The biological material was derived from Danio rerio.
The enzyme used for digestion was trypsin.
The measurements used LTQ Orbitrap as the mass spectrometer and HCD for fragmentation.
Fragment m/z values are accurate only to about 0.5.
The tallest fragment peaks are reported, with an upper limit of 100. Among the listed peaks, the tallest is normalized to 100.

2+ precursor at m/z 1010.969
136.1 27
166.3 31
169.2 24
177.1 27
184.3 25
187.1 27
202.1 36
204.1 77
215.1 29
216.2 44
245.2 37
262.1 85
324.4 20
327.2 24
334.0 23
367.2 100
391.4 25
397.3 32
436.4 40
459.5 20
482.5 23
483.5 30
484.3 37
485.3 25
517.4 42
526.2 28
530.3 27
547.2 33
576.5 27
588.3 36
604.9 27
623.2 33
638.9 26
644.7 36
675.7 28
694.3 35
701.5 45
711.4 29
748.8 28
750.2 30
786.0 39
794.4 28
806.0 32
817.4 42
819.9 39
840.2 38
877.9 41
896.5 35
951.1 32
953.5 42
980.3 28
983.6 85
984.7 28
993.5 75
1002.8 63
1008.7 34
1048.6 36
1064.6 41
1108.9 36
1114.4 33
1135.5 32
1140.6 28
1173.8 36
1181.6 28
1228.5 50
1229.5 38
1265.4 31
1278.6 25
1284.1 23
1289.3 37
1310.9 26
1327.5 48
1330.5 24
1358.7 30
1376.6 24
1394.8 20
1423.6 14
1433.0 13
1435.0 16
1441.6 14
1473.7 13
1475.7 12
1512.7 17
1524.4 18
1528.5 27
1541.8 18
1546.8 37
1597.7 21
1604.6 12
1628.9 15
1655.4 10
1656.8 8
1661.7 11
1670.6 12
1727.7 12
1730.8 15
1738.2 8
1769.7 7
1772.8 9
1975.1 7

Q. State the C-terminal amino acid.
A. Lysine (K)

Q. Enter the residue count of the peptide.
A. A total of 18 residues.

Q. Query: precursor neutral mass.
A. 2019.923 Da, i.e. (m/z − 1.00728) × 2.

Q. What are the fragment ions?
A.
- immonium Y, 136.1
- y2-NH3, 187.1
- y2, 204.1
- b2, 262.1
- y3, 367.2
- b5-NH3, 530.3
- b5, 547.2
- b6, 694.3
- y10, 1114.4
- y11, 1228.5
- y11 M+1, 1229.5
- b12, 1265.4
- y12, 1327.5
- b14-NH3, 1524.4
- b14, 1541.8

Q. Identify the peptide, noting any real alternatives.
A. FNVDAM[Oxidation]VNADGDLYLYGK (0.99)

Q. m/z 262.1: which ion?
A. That's b2 at m/z 262.1, in other words the first 2 residues (FN), charge 1+.